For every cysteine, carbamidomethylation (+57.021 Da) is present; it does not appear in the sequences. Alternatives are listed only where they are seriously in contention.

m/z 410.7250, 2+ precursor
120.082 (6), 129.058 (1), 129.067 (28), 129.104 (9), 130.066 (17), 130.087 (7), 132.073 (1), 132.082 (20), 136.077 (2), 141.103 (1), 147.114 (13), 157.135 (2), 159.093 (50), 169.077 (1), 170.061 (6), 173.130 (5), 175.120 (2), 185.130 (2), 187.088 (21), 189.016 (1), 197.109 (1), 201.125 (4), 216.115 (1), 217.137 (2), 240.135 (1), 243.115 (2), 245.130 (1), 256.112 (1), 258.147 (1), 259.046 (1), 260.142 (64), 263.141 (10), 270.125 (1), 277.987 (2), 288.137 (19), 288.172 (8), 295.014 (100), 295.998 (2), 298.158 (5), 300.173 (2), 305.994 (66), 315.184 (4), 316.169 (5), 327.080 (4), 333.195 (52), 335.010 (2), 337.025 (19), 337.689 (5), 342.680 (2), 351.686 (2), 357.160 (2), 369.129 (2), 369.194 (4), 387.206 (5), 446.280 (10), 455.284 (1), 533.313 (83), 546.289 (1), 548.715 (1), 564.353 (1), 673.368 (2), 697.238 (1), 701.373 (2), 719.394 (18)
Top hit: TWSLWK - 99%
PTMs: none; Error: +9.2 ppm; Intensity explained: 50%; Backbone bonds with an ion: 5 of 5; Observed mass: 819.435 Da; Order taken from the database: none
Explained peaks:
| m/z | ion |
|---|---|
| 533.313 | y4 |
| 260.142 | a2 |
| 333.195 | y2 |
| 159.093 | immonium W |
| 288.137 | b2 |
| 719.394 | y5 |
| 147.114 | y1 |
| 446.280 | y3 |
| 129.104 | y1-H2O |
| 130.087 | y1-NH3 |
| 387.206 | int(WSL) |
| 173.130 | int(SL-CO) |
| 316.169 | y2-NH3 |
| 369.194 | int(WSL-H2O) |
| 201.125 | int(SL) |
| 315.184 | y2-H2O |
| 351.686 | y5-NH3²⁺ |
| 300.173 | int(LW) |
| 357.160 | b3-H2O |
| 270.125 | b2-H2O |

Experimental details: The analysed material came from Homo sapiens. Proteins were cut into peptides with trypsin. Fragmented by HCD.